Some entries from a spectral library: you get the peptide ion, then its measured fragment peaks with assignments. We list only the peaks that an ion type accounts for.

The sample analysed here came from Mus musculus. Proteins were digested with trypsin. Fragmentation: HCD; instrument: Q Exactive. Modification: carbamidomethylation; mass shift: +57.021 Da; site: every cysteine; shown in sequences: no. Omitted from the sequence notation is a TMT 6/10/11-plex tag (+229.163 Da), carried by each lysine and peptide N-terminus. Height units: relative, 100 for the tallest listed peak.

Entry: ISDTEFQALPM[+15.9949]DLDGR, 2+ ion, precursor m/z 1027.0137
112.088;3(imm. R-NH3)  120.081;5(imm. F)  157.109;4(y1-H2O)  158.093;6(y1-NH3)  175.119;12(y1)  215.115;3(y2-NH3)
230.171;81(tag ion)  232.141;100(y2)  276.134;10(int. FQ)  315.260;23(a1)  343.255;21(b1)  430.289;5(b2)
460.252;25(y4)  545.314;46(b3)  646.361;6(b4)  755.367;26(y7-CH4SO)  775.406;21(b5)  819.362;3(y7)
894.478;3(a6)  922.470;5(b6)  939.491;4(y9-CH4SO)  995.010;14(precursor-CH4SO++)  1050.528;14(b7)  1121.568;17(b8)
1234.651;6(b9)  1235.651;6(b9 isotope)  1444.706;4(y13-CH4SO)
Confidence in the match: confident